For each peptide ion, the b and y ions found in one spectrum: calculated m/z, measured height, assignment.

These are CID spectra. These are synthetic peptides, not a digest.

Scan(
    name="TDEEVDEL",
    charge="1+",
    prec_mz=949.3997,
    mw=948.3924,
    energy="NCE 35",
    ms2=[
    (346.124, 4, "b3"),
    (376.171, 1, "y3"),
    (475.167, 15, "b4"),
    (475.240, 15, "y4"),
    (574.235, 32, "b5"),
    (604.282, 5, "y5"),
    (689.262, 32, "b6"),
    (733.325, 6, "y6"),
    (818.305, 100, "b7")
]
)

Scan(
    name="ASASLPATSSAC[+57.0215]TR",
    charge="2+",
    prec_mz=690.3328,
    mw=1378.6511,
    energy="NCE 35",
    ms2=[
    (230.114, 1, "b3"),
    (276.167, 1, "y2"),
    (317.146, 1, "b4"),
    (391.677, 1, "y7²⁺"),
    (427.195, 1, "y8²⁺"),
    (430.230, 13, "b5"),
    (436.197, 2, "y3"),
    (475.722, 5, "y9²⁺"),
    (507.234, 2, "y4"),
    (527.282, 1, "b6"),
    (532.264, 2, "y10²⁺"),
    (575.780, 1, "y11²⁺"),
    (594.266, 4, "y5"),
    (598.320, 1, "b7"),
    (611.298, 2, "y12²⁺"),
    (654.814, 1, "y13²⁺"),
    (681.298, 13, "y6"),
    (699.367, 1, "b8"),
    (782.346, 4, "y7"),
    (786.399, 1, "b9"),
    (853.383, 2, "y8"),
    (873.431, 1, "b10"),
    (944.468, 1, "b11"),
    (950.436, 100, "y9"),
    (1063.520, 2, "y10"),
    (1104.499, 1, "b12"),
    (1150.552, 1, "y11"),
    (1205.547, 1, "b13"),
    (1221.589, 1, "y12")
]
)

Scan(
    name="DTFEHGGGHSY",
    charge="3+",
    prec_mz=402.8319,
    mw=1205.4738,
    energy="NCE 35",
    ms2=[
    (182.081, 1, "y1"),
    (217.082, 12, "b2"),
    (260.611, 1, "y5²⁺"),
    (269.113, 2, "y2"),
    (289.122, 1, "y6²⁺"),
    (315.630, 1, "b5²⁺"),
    (344.140, 1, "b6²⁺"),
    (357.651, 3, "y7²⁺"),
    (406.172, 1, "y3"),
    (422.173, 24, "y8²⁺"),
    (463.194, 1, "y4"),
    (469.691, 1, "b9²⁺"),
    (493.193, 1, "b4"),
    (495.707, 100, "y9²⁺"),
    (513.207, 2, "b10²⁺"),
    (520.215, 1, "y5"),
    (546.231, 2, "y10²⁺"),
    (577.237, 2, "y6"),
    (630.252, 1, "b5"),
    (687.273, 1, "b6"),
    (714.295, 1, "y7"),
    (801.316, 1, "b8"),
    (843.338, 1, "y8")
]
)

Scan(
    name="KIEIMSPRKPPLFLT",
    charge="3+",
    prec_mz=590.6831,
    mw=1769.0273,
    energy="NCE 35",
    ms2=[
    (186.118, 1, "b3²⁺"),
    (233.150, 4, "y2"),
    (242.186, 2, "b2"),
    (308.180, 1, "b5²⁺"),
    (351.696, 1, "b6²⁺"),
    (371.229, 1, "b3"),
    (380.218, 1, "y3"),
    (400.223, 1, "b7²⁺"),
    (408.255, 2, "y7²⁺"),
    (478.273, 3, "b8²⁺"),
    (484.313, 2, "b4"),
    (486.305, 1, "y8²⁺"),
    (534.832, 5, "y9²⁺"),
    (542.321, 80, "b9²⁺"),
    (590.847, 1, "b10²⁺"),
    (615.353, 3, "b5"),
    (639.374, 2, "b11²⁺"),
    (643.868, 4, "y11²⁺"),
    (687.408, 7, "y6"),
    (695.916, 14, "b12²⁺"),
    (700.410, 15, "y12²⁺"),
    (702.385, 14, "b6"),
    (764.931, 80, "y13²⁺"),
    (769.450, 14, "b13²⁺"),
    (799.438, 2, "b7"),
    (815.503, 2, "y7"),
    (821.473, 100, "y14²⁺"),
    (825.992, 61, "b14²⁺"),
    (955.539, 2, "b8"),
    (971.604, 1, "y8"),
    (1068.656, 1, "y9"),
    (1083.634, 1, "b9"),
    (1155.688, 1, "y10"),
    (1180.687, 1, "b10"),
    (1286.729, 1, "y11")
]
)

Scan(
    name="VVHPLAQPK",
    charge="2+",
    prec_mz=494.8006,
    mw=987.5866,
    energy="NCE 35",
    ms2=[
    (147.113, 1, "y1"),
    (199.144, 2, "b2"),
    (217.132, 1, "b4²⁺"),
    (222.134, 1, "y4²⁺"),
    (244.166, 3, "y2"),
    (309.192, 1, "b6²⁺"),
    (327.203, 6, "y6²⁺"),
    (336.203, 44, "b3"),
    (372.224, 2, "y3"),
    (373.221, 1, "b7²⁺"),
    (395.732, 100, "y7²⁺"),
    (421.748, 1, "b8²⁺"),
    (433.256, 1, "b4"),
    (443.261, 2, "y4"),
    (445.266, 4, "y8²⁺"),
    (546.340, 1, "b5"),
    (556.345, 3, "y5"),
    (617.377, 1, "b6"),
    (653.398, 85, "y6"),
    (745.436, 6, "b7"),
    (790.457, 10, "y7"),
    (842.488, 1, "b8"),
    (889.525, 1, "y8")
]
)

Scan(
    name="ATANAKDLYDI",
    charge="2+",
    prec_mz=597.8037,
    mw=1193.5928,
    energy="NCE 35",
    ms2=[
    (173.092, 1, "b2"),
    (244.129, 1, "b3"),
    (247.129, 22, "y2"),
    (279.156, 8, "b6²⁺"),
    (358.172, 2, "b4"),
    (393.211, 1, "b8²⁺"),
    (410.192, 10, "y3"),
    (429.209, 7, "b5"),
    (476.243, 1, "y8²⁺"),
    (511.761, 4, "y9²⁺"),
    (523.276, 14, "y4"),
    (532.256, 100, "b10²⁺"),
    (557.304, 5, "b6"),
    (562.285, 3, "y10²⁺"),
    (638.303, 2, "y5"),
    (672.331, 2, "b7"),
    (766.398, 9, "y6"),
    (785.415, 17, "b8"),
    (837.435, 5, "y7"),
    (948.479, 43, "b9"),
    (951.478, 7, "y8"),
    (1022.515, 8, "y9"),
    (1063.505, 15, "b10")
]
)

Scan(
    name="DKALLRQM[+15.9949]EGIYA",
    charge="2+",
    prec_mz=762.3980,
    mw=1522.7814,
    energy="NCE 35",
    ms2=[
    (244.129, 1, "b2"),
    (253.118, 6, "y2"),
    (315.166, 1, "b3"),
    (349.221, 1, "b6²⁺"),
    (366.202, 1, "y3"),
    (413.251, 1, "b7²⁺"),
    (423.224, 1, "y4"),
    (428.250, 3, "b4"),
    (486.768, 2, "b8²⁺"),
    (492.234, 1, "y8²⁺"),
    (541.334, 8, "b5"),
    (548.776, 1, "y9²⁺"),
    (551.290, 6, "b9²⁺"),
    (552.266, 2, "y5"),
    (579.800, 17, "b10²⁺"),
    (605.318, 2, "y10²⁺"),
    (636.342, 100, "b11²⁺"),
    (640.837, 1, "y11²⁺"),
    (697.436, 11, "b6"),
    (699.302, 4, "y6"),
    (704.884, 23, "y12²⁺"),
    (717.874, 98, "b12²⁺"),
    (825.494, 5, "b7"),
    (827.360, 2, "y7"),
    (972.530, 8, "b8"),
    (983.461, 12, "y8"),
    (1096.546, 9, "y9"),
    (1101.572, 7, "b9"),
    (1158.594, 4, "b10"),
    (1209.630, 7, "y10"),
    (1271.678, 13, "b11"),
    (1280.667, 8, "y11")
]
)

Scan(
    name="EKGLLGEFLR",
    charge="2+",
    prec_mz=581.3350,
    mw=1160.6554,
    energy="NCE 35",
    ms2=[
    (175.119, 4, "y1"),
    (258.145, 10, "b2"),
    (271.171, 1, "b5²⁺"),
    (288.203, 3, "y2"),
    (311.171, 1, "y5²⁺"),
    (315.166, 2, "b3"),
    (364.203, 1, "b7²⁺"),
    (428.250, 7, "b4"),
    (435.271, 16, "y3"),
    (452.766, 1, "y8²⁺"),
    (494.279, 1, "b9²⁺"),
    (516.814, 24, "y9²⁺"),
    (541.334, 9, "b5"),
    (564.314, 13, "y4"),
    (598.356, 1, "b6"),
    (621.336, 100, "y5"),
    (727.398, 3, "b7"),
    (734.420, 66, "y6"),
    (847.504, 10, "y7"),
    (874.467, 1, "b8"),
    (904.525, 84, "y8"),
    (987.551, 3, "b9"),
    (1032.620, 1, "y9")
]
)